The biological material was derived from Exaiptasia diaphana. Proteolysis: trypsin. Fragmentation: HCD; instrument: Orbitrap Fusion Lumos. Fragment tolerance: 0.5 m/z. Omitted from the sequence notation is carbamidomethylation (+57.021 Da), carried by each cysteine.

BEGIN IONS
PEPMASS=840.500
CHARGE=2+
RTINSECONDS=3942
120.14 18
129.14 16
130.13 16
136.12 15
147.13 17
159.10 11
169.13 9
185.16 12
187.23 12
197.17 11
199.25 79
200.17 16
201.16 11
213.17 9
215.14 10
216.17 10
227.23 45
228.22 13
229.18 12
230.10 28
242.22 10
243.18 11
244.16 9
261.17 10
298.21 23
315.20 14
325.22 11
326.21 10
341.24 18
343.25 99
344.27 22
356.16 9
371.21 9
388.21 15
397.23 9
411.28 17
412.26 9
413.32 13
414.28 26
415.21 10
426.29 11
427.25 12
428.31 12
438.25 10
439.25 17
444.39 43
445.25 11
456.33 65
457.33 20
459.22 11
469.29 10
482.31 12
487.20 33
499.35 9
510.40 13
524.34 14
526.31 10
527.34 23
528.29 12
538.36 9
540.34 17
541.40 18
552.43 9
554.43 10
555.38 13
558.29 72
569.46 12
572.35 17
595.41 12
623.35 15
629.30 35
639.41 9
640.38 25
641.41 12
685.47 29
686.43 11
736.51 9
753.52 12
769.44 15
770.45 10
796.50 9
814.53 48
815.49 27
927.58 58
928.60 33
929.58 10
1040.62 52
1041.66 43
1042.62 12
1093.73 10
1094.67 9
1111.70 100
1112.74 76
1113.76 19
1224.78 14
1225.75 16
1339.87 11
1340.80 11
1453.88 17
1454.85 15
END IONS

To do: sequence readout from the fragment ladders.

The precursor's neutral mass is 1678.985 Da, given m/z 840.500 and charge 2+.

y-ion ladder, read starting at the C-terminus, from H2O plus a proton (19.018):
y1 147.13: +128.11 = K/Q
y3 343.25: +196.12 = a mass that would fit P + V
y4 444.39: +101.14 = T
y5 572.35: +127.96 = K/Q
y6 685.47: +113.12 = L/I
y7 814.53: +129.06 = E
y8 927.58: +113.05 = L/I
y9 1040.62: +113.04 = L/I
y10 1111.70: +71.08 = A
y11 1224.78: +113.08 = L/I
y12 1339.87: +115.09 = D
y13 1453.88: +114.01 = N
Whole peptide (MH+) minus the last y ion: 226.11 = a mass that would fit E + P, or L/I + L/I

The b ions, taken from the N-terminus, build up from a proton (1.007):
b2 227.23: +226.22 = a mass that would fit E + P, or L/I + L/I
b3 341.24: +114.01 = N
b4 456.33: +115.09 = D
b5 569.46: +113.13 = L/I
b6 640.38: +70.92 = A
b7 753.52: +113.14 = L/I

Partial sequence: {226.22}NDLALLEL(K/Q)T{196.12}(K/Q). I and L are not distinguished.

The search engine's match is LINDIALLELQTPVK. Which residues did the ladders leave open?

Gap 226.22 -> LI (226.168)
Gap 196.12 -> PV (196.121)
Peptide mass: 1678.987 Da (calculated).

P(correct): 99%
Identified fragments: y1-H2O 129.14, y1 147.13, a2 199.25, b2 227.23, y3-H2O 325.22, b3 341.24, y3 343.25, y4-H2O 426.29, y4-NH3 427.25, b4-H2O 438.25, b4-NH3 439.25, y4 444.39, y4 13C 445.25, b4 456.33, b4 13C 457.33, a5 541.40, b5-NH3 552.43, y5-NH3 555.38, b5 569.46, y5 572.35, b6-NH3 623.35, b6 640.38, b6 13C 641.41, y6 685.47, y6 13C 686.43, b7 753.52, y7-H2O 796.50, y7 814.53, y7 13C 815.49, y8 927.58, y8 13C 928.60, y9 1040.62, y9 13C 1041.66, y10-H2O 1093.73, y10 1111.70, y10 13C 1112.74, y11 1224.78, y12 1339.87, y12 13C 1340.80, y13 1453.88, y13 13C 1454.85